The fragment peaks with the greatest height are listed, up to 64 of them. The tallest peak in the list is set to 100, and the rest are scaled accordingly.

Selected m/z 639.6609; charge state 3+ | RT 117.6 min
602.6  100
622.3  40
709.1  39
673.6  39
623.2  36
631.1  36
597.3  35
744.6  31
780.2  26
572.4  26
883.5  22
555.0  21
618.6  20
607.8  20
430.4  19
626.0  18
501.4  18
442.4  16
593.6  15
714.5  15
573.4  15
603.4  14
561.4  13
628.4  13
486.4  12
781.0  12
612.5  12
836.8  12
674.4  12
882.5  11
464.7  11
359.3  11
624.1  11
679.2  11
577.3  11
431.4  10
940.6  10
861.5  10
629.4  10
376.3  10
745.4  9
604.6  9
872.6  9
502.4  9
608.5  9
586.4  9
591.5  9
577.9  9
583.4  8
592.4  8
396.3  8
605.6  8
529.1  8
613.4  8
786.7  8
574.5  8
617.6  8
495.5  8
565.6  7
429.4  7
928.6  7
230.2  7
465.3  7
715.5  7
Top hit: (+229.16)-QGPTDEAQM(+15.99)AAAAALAR [99%]
Molecular formula: C76[13C]4H134N23[15N]O28S | Calculated mass: 1915.9625 Da | Mass error: -0.8 ppm | Source protein: UBX domain-containing protein 6 (Ubxn6, Q99PL6) | Residues: 46-62
Annotation: y3 (359.3), b6^2+ (429.4), y4 (430.4), y5 (501.4), b8^2+ (529.1), y6 (572.4), b9^2+ (602.6), b11^2+ (673.6), b12^2+ (709.1), y8 (714.5), y8 isotope (715.5), b13^2+ (744.6), b14^2+ (780.2), b15^2+ (836.8), y9 (861.5), b7 (928.6)

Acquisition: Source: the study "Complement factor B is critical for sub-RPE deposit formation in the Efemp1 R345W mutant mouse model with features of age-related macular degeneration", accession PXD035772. Taxon: Mus musculus. Enzyme: trypsin. Run on Orbitrap Fusion Lumos, fragmented with CID. MS2 resolution: low (0.5 m/z tolerance).